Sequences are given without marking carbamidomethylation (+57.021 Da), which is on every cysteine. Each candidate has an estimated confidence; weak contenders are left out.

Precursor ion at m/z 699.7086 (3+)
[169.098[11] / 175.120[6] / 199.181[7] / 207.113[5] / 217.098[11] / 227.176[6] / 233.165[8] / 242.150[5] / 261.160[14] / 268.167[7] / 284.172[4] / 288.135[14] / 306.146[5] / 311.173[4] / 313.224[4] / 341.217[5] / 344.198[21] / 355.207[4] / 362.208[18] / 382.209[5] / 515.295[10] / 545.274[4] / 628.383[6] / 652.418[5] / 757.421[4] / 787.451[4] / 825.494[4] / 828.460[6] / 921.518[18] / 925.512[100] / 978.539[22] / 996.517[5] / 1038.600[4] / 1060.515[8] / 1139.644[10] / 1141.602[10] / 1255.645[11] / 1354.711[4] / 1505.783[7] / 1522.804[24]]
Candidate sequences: {"FSALGVPAVNYGPGDALLAHK": "firm, 99%"}
PTMs: none
Matched intensity: 39%
Backbone bonds with an ion: 10 of 20
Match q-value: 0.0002
Source protein: Succinyl-diaminopimelate desuccinylase (dapE3, A0ABY3YYV3)
Position in protein: 320-340
Neutral mass: 2096.104 Da
Stretches of unproven order: F1-A3, L4-V6, P7-A8, P13-D15, A16-L18, H20-K21
Labelled peaks:
* 284.172 = y2 +HK
* 355.207 = y3 +A
* 652.418 = y6 +ALL
* 921.518 = y9 +PGD
* 978.539 = y10 +G
* 1141.602 = y11 +Y
* 1255.645 = y12 +N
* 1354.711 = y13 +V
* 1522.804 = y15 +PA
* 306.146 = b3 +FSA
* 1505.783 = y15-NH3
* 217.098 = b2-H2O
* 288.135 = b3-H2O
* 207.113 = a2
* 242.150 = internal ALG
* 268.167 = internal VPA
* 341.217 = internal ALGV
* 382.209 = internal PAVN
* 545.274 = internal PAVNY

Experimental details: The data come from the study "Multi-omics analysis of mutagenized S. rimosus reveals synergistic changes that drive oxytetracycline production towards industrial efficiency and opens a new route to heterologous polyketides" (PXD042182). The analysed material came from Streptomyces rimosus subsp. rimosus. Sample conditions: material: cells. The digest was prepared with trypsin. The spectra were recorded on Q Exactive HF. Note that fragments of known charge are reported as if singly charged.